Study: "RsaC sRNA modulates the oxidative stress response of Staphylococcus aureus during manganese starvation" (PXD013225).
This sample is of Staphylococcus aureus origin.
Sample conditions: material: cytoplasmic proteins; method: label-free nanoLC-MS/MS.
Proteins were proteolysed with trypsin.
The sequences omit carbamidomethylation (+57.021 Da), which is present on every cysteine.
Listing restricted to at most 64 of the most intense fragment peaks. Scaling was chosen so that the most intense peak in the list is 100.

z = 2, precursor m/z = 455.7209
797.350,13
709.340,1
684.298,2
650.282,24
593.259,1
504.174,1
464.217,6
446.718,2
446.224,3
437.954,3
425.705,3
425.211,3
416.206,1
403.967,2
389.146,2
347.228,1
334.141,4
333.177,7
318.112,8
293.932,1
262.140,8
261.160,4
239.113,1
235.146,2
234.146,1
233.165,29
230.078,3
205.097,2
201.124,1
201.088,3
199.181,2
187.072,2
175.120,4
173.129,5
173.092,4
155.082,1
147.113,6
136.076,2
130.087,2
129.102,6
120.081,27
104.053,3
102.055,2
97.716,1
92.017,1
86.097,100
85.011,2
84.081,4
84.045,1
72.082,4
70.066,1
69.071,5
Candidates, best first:
* IFGEMADK (prob. 99%)
PTMs: none
Elemental formula: C40H63N9O13S
Mass error: +0.7 ppm
Share of listed intensity explained: 80%
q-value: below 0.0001
Precursor neutral mass: 909.427 Da
Ion assignments:
imm. E-18	84.045
imm. K-17	84.081
imm. L/I	86.097
imm. E	102.055
imm. M	104.053
imm. F	120.081
y1-18	129.102
y1-17	130.087
y1	147.113
GE internal	187.072
FG internal	205.097
a2	233.165
b2	261.160
y2	262.140
GEM internal	318.112
y3	333.177
FGE internal	334.141
GEMA internal	389.146
precursor-18(2+)	446.718
y4	464.217
y5	593.259
y6	650.282
y7	797.350